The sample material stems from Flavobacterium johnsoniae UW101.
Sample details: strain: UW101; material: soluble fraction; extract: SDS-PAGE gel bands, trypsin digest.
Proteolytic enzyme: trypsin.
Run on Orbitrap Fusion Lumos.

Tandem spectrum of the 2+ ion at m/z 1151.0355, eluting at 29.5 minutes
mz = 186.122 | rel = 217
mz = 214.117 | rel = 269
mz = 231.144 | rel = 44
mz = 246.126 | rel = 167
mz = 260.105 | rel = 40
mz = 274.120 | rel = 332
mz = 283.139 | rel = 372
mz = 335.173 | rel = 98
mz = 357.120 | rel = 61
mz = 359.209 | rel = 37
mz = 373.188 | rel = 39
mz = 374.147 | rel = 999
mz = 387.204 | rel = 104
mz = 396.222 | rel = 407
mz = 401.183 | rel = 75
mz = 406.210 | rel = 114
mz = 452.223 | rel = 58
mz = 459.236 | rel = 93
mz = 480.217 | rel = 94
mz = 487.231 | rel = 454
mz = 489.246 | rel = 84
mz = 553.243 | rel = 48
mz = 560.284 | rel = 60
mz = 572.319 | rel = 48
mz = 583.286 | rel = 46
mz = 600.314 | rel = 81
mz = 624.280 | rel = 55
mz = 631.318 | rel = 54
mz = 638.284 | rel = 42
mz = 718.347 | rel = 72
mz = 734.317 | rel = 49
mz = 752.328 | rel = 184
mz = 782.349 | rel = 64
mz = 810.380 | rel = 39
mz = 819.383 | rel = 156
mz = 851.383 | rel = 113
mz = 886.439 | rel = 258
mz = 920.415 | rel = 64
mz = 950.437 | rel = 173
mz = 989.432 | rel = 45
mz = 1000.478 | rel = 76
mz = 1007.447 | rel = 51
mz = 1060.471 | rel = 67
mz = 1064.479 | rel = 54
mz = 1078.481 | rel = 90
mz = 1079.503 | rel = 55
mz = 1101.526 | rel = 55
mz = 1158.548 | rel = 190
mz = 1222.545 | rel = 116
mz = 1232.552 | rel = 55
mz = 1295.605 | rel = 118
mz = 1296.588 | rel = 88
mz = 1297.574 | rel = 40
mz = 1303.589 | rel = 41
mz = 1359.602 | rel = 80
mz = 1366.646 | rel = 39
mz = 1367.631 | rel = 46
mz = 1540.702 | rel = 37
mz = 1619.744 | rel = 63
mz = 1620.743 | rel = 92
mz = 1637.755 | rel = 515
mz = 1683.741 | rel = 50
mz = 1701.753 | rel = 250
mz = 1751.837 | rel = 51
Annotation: y3 at 335.173 | y4 at 406.210 | y5 at 553.243 | y6 at 624.280 | y8 at 782.349 | y10 at 950.437 | y11 at 1064.479 | y13 at 1222.545 | y14 at 1359.602 | y18 at 1701.753 | y18(2+) at 851.383 | b2 at 214.117 | b3 at 374.147 | b4 at 487.231 | b5 at 600.314 | y5-64 at 489.246 | y6-64 at 560.284 | y7-64 at 631.318 | y8-64 at 718.347 | y10-64 at 886.439 | y11-64 at 1000.478 | y12-64 at 1101.526 | y13-64 at 1158.548 | y14-64 at 1295.605 | y15-64 at 1366.646 | y17-64 at 1540.702 | y18-64 at 1637.755 | y18-18 at 1683.741 | y18-64(2+) at 819.383 | b3-17 at 357.120 | b5-17 at 583.286 | a2 at 186.122 | a4 at 459.236 | a5 at 572.319 | internal C(+57.02)L-28 at 246.126 | internal VC(+57.02) at 260.105 | internal C(+57.02)L at 274.120 | internal NPA at 283.139 | internal VC(+57.02)L at 373.188 | internal C(+57.02)LI at 387.204 | internal PSSAH at 480.217
Possible identities:
- NVC(+57.02)LIPSSAHGTNPASAAM(+15.99)AGMK (near certain, 99%)
PTMs: carbamidomethylation on C3 and oxidation on M19
Formula: C94H157N29O32S3
Calculated mass: 2300.0712 Da
Precursor error: -6.4 ppm
Intensity explained: 78%
Cleavages seen: 13 of 22
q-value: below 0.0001
Taxon: Flavobacterium johnsoniae
Precursor neutral mass: 2300.056 Da
Order taken from the database: N1-V2, P6-A9, G11-T12, P14-A15, S16-A17, G21-K23